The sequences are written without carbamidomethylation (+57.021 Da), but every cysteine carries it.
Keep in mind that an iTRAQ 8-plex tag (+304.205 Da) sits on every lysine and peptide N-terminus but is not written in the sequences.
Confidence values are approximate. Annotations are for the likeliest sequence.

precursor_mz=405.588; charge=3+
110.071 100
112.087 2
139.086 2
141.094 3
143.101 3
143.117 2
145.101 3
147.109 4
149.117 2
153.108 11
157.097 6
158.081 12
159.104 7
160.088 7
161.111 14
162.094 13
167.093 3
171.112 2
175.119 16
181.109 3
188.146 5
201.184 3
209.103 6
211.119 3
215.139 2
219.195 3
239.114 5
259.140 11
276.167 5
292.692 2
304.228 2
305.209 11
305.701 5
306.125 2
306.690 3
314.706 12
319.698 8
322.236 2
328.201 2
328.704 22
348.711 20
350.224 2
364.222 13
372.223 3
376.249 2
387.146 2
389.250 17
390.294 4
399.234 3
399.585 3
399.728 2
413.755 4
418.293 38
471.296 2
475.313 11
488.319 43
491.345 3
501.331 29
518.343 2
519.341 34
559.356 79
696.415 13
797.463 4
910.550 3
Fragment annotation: 175.119 y1 | 276.167 y2 | 389.250 y3 | 488.319 y4 | 559.356 y5 | 696.415 y6 | 348.711 y6^2 | 797.463 y7 | 399.234 y7^2 | 418.293 b1 | 519.341 b2 | 328.704 b3^2 | 364.222 b4^2 | 413.755 b5^2 | 259.140 y2-NH3 | 372.223 y3-NH3 | 471.296 y4-NH3 | 501.331 b2-H2O | 319.698 b3-H2O^2 | 491.345 a2 | 399.585 parent-H2O^3 | 143.117 int. AV-CO | 171.112 int. AV | 181.109 int. HA-CO | 209.103 int. HA | 211.119 int. TH-CO | 215.139 int. IT | 239.114 int. TH | 110.071 immonium H | 112.087 immonium R-NH3
ID: LTHAVITR (confidence 99%)
Modifications: only the fixed ones; Intensity explained: 75%; Bonds covered: 7 of 7; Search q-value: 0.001; Protein: Uncharacterized protein (PHATRDRAFT_15180, B7G805); Organism: Phaeodactylum tricornutum; Order not shown by the fragments: none

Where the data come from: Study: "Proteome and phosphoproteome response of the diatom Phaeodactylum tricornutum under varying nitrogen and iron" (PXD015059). Source species: Phaeodactylum tricornutum. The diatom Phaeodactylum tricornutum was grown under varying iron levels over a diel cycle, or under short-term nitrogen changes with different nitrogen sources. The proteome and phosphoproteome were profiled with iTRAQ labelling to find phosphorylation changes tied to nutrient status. The sample: material: cells. Peptides were produced with trypsin as the protease. Which instrument? LTQ Orbitrap Velos.